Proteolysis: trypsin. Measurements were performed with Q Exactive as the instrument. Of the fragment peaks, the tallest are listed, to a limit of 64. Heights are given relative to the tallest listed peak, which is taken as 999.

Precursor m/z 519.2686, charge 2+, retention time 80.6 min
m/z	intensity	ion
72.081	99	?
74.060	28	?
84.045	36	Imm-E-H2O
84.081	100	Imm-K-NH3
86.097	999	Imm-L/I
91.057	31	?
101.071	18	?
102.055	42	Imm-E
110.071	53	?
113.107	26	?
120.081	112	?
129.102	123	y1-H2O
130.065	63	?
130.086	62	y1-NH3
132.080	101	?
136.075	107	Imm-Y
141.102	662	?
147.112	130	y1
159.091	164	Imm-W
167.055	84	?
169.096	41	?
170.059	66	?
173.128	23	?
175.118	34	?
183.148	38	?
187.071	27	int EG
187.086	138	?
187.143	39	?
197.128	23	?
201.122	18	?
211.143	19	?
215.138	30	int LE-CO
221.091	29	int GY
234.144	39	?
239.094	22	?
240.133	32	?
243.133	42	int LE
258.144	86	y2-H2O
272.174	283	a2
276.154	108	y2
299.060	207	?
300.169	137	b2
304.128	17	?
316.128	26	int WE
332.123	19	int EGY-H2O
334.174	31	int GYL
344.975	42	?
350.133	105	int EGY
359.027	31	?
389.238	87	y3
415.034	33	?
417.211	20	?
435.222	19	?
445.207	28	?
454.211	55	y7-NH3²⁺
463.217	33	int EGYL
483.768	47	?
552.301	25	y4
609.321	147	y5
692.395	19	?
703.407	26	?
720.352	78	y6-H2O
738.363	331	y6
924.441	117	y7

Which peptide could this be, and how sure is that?
LWEGYLEK (prob. 99%)

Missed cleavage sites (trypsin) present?
No.

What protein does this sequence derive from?
Glutathione S-transferase rho (LOC115579343, A0A671U158), residues 217 to 224.

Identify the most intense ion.
The peak at m/z 86.097 is Imm-L/I: the immonium ion of leucine or isoleucine.

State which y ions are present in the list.
y1, y2, y3, y4, y5, y6 and y7.